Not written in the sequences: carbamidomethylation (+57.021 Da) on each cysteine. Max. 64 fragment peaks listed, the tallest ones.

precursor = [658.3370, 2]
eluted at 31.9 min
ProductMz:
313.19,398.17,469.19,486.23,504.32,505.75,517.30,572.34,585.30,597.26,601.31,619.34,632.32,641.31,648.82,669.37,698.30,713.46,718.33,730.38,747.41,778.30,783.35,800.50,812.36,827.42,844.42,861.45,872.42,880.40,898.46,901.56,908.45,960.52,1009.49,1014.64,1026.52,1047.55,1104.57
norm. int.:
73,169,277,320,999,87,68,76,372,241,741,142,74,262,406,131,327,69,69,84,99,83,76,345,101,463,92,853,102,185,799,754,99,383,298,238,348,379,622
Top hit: NPGSVNQDPIFK (very high)
Mods: none
Formula: C58H90N16O19
Monoisotopic mass: 1314.6568 Da
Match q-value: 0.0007
Labelled peaks: y4+ at 504.32; y11++ at 601.31; y5+ at 619.34; y6-NH3+ at 730.38; y6+ at 747.41; b8+ at 812.36; y7-NH3+ at 844.42; y7+ at 861.45; y8+ at 960.52; y9+ at 1047.55; y10+ at 1104.57

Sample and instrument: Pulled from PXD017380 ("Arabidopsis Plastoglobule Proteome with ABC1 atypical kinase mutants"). Organism of origin: Arabidopsis thaliana. The study asks how loss of ABC1 atypical kinases changes the protein composition of chloroplast plastoglobules and thylakoids in Arabidopsis. Wild type and null mutants abc1k1, abc1k3 and abc1k6 were grown on soil, and plastoglobule and thylakoid proteins were separated on two gels (biological replicates). Each lane was cut into gel slices and analysed by label-free LC-MS/MS. Proteins were proteolysed with trypsin. Note that the instrument was Q Exactive.